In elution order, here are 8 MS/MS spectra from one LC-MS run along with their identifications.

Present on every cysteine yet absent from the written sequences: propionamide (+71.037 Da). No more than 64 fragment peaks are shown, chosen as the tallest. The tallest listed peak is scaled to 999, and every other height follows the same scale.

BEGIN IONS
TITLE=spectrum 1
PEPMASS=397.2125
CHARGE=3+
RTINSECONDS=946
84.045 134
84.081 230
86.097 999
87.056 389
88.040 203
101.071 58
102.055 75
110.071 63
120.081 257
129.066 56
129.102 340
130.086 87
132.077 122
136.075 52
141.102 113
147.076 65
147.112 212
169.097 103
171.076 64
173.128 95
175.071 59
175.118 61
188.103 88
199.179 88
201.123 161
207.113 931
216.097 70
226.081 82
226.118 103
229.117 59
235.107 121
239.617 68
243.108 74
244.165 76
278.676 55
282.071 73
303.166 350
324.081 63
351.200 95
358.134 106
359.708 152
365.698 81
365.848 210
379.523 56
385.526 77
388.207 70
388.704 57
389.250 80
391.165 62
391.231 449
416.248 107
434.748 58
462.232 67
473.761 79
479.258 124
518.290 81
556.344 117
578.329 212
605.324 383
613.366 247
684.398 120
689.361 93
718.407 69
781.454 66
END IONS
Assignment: SFSSPAGPSKPK
Probability: 0.99
Runners-up: none found
Molecular formula: C53H84N14O17
Monoisotopic mass: 1188.6139 Da
Source protein: Tether containing UBX domain for GLUT4 (ASPSCR1, A5PK76)
Neutral mass: 1188.616 Da
Fragment annotation: 147.112 (y1) | 244.165 (y2) | 556.344 (y5) | 278.676 (y5++) | 613.366 (y6) | 684.398 (y7) | 781.454 (y8) | 391.231 (y8++) | 434.748 (y9++) | 235.107 (b2) | 129.102 (y1-H2O) | 130.086 (y1-NH3) | 207.113 (a2) | 226.118 (int PAG) | 84.081 (immonium K-NH3) | 120.081 (immonium F)

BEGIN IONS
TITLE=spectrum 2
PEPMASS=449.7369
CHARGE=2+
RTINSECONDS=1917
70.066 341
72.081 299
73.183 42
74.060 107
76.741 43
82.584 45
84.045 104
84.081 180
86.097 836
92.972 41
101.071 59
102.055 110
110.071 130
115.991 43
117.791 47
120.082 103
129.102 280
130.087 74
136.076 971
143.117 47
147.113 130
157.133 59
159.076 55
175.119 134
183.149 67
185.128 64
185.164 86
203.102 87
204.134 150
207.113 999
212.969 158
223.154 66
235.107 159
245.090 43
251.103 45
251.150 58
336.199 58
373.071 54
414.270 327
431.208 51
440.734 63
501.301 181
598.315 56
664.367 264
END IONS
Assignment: AYYSPIGK
Probability: 0.99
Runners-up: none found
Molecular formula: C43H63N9O12
Monoisotopic mass: 897.4596 Da
Source protein: Disintegrin and metalloproteinase domain-containing protein 17 (ADAM17, A0AAA9SM15)
Neutral mass: 897.459 Da
Fragment annotation: 147.113 (y1) | 204.134 (y2) | 414.270 (y4) | 501.301 (y5) | 664.367 (y6) | 235.107 (b2) | 129.102 (y1-H2O) | 130.087 (y1-NH3) | 207.113 (a2) | 440.734 (prec-H2O++) | 251.103 (int YS) | 70.066 (immonium P) | 84.081 (immonium K-NH3) | 86.097 (immonium L/I) | 136.076 (immonium Y)

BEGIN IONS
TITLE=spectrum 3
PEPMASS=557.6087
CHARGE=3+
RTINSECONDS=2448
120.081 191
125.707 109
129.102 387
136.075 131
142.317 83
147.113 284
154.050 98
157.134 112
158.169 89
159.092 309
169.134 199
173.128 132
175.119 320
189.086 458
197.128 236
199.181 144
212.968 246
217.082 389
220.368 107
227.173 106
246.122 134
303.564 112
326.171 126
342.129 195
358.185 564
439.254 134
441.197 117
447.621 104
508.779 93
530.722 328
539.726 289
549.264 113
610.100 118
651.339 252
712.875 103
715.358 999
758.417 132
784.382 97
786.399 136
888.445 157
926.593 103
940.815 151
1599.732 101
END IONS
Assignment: SEPVLEETAPEDVQK
Probability: 0.90
Runners-up: none found
Molecular formula: C71H115N17O29
Monoisotopic mass: 1669.8047 Da
Source protein: Ras GTPase-activating protein-binding protein 1 (G3BP1, Q32LC7)
Neutral mass: 1669.804 Da
Fragment annotation: 147.113 (y1) | 715.358 (y6) | 358.185 (y6++) | 786.399 (y7) | 217.082 (b2) | 129.102 (y1-H2O) | 189.086 (a2) | 326.171 (int EPV) | 342.129 (int PED) | 439.254 (int EPVL) | 441.197 (int PEDV)

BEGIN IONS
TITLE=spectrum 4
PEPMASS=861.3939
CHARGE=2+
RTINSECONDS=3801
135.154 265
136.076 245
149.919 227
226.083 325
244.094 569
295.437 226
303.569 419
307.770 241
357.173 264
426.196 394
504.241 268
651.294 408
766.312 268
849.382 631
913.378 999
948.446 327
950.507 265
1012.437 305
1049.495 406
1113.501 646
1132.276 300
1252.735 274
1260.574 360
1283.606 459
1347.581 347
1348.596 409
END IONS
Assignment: SSSLSFTVFDM[Oxidation]SGQGR
Probability: 0.90
Runners-up: none found
Molecular formula: C72H112N20O27S
Monoisotopic mass: 1720.7726 Da
Source protein: ADP-ribosylation factor-like protein 6 (ARL6, Q0IIM2)
Neutral mass: 1720.773 Da
Fragment annotation: 651.294 (y6) | 766.312 (y7) | 913.378 (y8) | 1012.437 (y9) | 1113.501 (y10) | 1260.574 (y11) | 1347.581 (y12) | 849.382 (y8-CH4SO) | 948.446 (y9-CH4SO) | 1049.495 (y10-CH4SO) | 244.094 (b3-H2O) | 357.173 (b4-H2O) | 1348.596 (y12 isotope)

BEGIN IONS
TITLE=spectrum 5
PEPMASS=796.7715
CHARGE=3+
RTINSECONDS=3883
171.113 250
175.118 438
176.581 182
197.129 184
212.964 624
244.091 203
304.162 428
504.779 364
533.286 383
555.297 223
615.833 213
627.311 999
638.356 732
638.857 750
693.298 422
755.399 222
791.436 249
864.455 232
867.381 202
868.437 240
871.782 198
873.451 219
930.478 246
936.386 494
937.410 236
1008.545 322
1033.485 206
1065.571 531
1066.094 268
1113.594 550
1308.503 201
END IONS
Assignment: KMGLVDQLVEPLGPGVKPPEER
Probability: 0.90
Runners-up: none found
Molecular formula: C106H178N28O32S
Monoisotopic mass: 2387.2883 Da
Neutral mass: 2387.293 Da
Fragment annotation: 175.118 (y1) | 304.162 (y2) | 627.311 (y5) | 755.399 (y6) | 1008.545 (y9) | 504.779 (y9++) | 1065.571 (y10) | 533.286 (y10++) | 638.356 (y12++) | 1113.594 (b10) | 864.455 (y16-NH3++) | 171.113 (int GL) | 244.091 (int DQ) | 638.857 (y12++ isotope)

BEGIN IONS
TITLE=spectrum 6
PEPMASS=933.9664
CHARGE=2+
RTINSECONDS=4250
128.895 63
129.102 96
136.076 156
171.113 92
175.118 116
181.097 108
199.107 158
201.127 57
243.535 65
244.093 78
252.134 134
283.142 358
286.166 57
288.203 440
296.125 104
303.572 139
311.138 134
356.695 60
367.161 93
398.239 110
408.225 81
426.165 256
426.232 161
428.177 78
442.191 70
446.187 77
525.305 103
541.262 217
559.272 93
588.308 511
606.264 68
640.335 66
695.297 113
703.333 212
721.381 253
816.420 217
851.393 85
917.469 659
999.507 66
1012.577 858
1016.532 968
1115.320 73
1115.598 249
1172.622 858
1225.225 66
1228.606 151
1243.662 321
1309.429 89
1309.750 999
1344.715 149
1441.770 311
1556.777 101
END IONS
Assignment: FYDPTAGVVTLDGQDLR
Probability: 0.99
Runners-up: none found
Molecular formula: C83H127N21O28
Monoisotopic mass: 1865.9159 Da
Source protein: Mitochondrial potassium channel ATP-binding subunit (ABCB8, G3MYQ9)
Neutral mass: 1865.918 Da
Fragment annotation: 175.118 (y1) | 288.203 (y2) | 588.308 (y5) | 703.333 (y6) | 816.420 (y7) | 917.469 (y8) | 1016.532 (y9) | 1115.598 (y10) | 1172.622 (y11) | 1243.662 (y12) | 1344.715 (y13) | 1441.770 (y14) | 721.381 (y14++) | 1556.777 (y15) | 311.138 (b2) | 426.165 (b3) | 695.297 (b6) | 851.393 (b8) | 999.507 (y9-NH3) | 606.264 (b5-H2O) | 283.142 (a2) | 171.113 (int PT-CO) | 181.097 (int PT-H2O) | 199.107 (int PT) | 244.093 (int QD) | 426.232 (int PTAGV) | 525.305 (int PTAGVV) | 136.076 (immonium Y)
Probably mixed in: TASADLPTVPLGSAVEAIR, 2+, precursor 934.51. Ions: 446.187 (b5) | 559.272 (b6) | 1012.577 (y10) | 1309.750 (y13)

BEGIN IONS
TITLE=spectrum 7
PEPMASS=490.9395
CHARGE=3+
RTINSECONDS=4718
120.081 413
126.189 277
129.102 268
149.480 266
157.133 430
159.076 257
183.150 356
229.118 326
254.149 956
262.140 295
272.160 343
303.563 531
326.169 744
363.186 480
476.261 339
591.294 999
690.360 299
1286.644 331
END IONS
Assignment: GTLLPLDAVDLTDK
Probability: 0.90
Runners-up: none found
Molecular formula: C65H111N15O23
Monoisotopic mass: 1469.7977 Da
Source protein: Apoptosis-associated speck-like protein containing a CARD (PYCARD, Q8HXK9)
Neutral mass: 1469.797 Da
Fragment annotation: 262.140 (y2) | 363.186 (y3) | 591.294 (y5) | 690.360 (y6) | 159.076 (b2) | 272.160 (b3) | 129.102 (y1-H2O) | 254.149 (b3-H2O) | 229.118 (int LD) | 326.169 (int PLD)

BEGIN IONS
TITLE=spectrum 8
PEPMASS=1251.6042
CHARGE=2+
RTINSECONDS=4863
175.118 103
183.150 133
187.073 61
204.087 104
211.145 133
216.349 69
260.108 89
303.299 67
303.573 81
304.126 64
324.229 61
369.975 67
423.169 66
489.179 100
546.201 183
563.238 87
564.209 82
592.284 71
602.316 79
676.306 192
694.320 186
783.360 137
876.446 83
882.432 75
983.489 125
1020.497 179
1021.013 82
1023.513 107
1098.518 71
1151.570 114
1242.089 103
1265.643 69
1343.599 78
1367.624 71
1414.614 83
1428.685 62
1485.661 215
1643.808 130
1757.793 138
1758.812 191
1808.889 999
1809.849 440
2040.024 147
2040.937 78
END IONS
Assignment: QMYTGIPIIAANMDTVGTFEMAK
Probability: 0.90
Runners-up: none found
Molecular formula: C110H176N26O34S3
Monoisotopic mass: 2501.2004 Da
Source protein: GMP reductase 2 (GMPR2, Q32L93)
Neutral mass: 2501.194 Da
Fragment annotation: 783.360 (y7) | 882.432 (y8) | 983.489 (y9) | 1098.518 (y10) | 1343.599 (y12) | 1414.614 (y13) | 1485.661 (y14) | 1808.889 (y17) | 260.108 (b2) | 423.169 (b3) | 694.320 (b6) | 563.238 (b5-H2O) | 564.209 (b5-NH3) | 676.306 (b6-H2O) | 183.150 (int IP-CO) | 211.145 (int IP) | 324.229 (int IPI)

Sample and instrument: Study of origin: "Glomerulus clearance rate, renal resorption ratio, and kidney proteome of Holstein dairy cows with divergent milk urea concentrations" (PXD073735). The sample was obtained from Bos taurus. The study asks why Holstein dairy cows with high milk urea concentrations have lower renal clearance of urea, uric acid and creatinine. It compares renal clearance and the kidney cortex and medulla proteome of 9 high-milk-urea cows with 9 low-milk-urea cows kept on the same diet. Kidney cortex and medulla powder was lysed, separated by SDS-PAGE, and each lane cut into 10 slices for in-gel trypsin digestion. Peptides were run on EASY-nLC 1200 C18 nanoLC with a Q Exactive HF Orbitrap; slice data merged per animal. Sample details: strain: German Holstein; material: kidney cortex and medulla; medium: total mixed ration, 15% crude protein. Digestion: trypsin. Instrument used: Q Exactive HF.